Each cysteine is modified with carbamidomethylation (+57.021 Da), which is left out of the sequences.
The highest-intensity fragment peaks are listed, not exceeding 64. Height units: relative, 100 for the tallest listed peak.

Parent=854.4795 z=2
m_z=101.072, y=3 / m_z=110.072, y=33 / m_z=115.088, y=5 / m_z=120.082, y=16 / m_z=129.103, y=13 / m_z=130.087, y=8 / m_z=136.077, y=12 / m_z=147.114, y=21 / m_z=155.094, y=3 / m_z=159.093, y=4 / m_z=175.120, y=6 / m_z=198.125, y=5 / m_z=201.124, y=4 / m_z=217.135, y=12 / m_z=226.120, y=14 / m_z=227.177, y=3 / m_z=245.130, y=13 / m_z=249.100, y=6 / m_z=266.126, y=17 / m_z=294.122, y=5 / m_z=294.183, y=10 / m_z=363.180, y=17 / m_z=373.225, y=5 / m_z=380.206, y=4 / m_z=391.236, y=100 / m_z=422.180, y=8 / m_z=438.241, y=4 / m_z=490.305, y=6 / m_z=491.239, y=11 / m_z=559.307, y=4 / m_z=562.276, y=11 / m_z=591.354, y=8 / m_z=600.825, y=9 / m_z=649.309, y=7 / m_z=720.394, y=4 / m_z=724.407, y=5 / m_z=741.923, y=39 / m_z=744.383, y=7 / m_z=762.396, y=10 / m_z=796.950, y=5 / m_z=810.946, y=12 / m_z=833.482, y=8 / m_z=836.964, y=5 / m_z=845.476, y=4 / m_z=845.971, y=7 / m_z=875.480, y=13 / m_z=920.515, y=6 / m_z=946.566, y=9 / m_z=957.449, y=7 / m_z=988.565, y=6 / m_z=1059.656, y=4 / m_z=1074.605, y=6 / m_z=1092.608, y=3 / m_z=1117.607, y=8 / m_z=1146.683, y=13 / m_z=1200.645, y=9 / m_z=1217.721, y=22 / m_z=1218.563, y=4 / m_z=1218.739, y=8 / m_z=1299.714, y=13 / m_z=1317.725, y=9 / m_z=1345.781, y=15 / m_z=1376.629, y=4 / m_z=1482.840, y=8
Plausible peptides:
1. PQHQASIILETVPFK, probability 0.99
Molecular formula: C79H126N20O22
Theoretical neutral mass: 1706.9356 Da
Matched intensity: 83%
Protein's organism: Homo sapiens
Observed mass: 1706.944 Da
Ion assignments: 391.236 y3; 741.923 y13++; 110.072 immonium H; 1217.721 y11; 147.114 y1; 363.180 b3; 266.126 internal QH; 120.082 immonium F; 1345.781 y12; 226.120 b2; 1299.714 b12-H2O; 875.480 b8; 245.130 internal PF; 1146.683 y10; 129.103 y1-H2O; 217.135 internal PF-CO; 491.239 b4; 562.276 b5; 294.183 y2; 762.396 b7; 1317.725 b12; 1200.645 b11-H2O; 600.825 b11-H2O++; 946.566 y8; 833.482 y7; 1117.607 b10; 130.087 y1-NH3; 1482.840 y13; 591.354 y5; 744.383 b7-H2O; 845.971 p-NH3++; 649.309 b6; 988.565 b9; 490.305 y4; 796.950 y14-H2O++; 198.125 a2; 373.225 y3-H2O; 438.241 b8++; 201.124 internal SI; 720.394 y6; 559.307 b10++; 845.476 p-H2O++; 1059.656 y9; 227.177 internal II; 101.072 immonium Q

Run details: This sample is of Homo sapiens origin. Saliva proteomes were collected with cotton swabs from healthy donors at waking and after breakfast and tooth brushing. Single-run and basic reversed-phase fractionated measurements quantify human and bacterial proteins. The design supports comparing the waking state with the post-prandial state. The protein sample was treated with trypsin for digestion. Acquired with HCD fragmentation.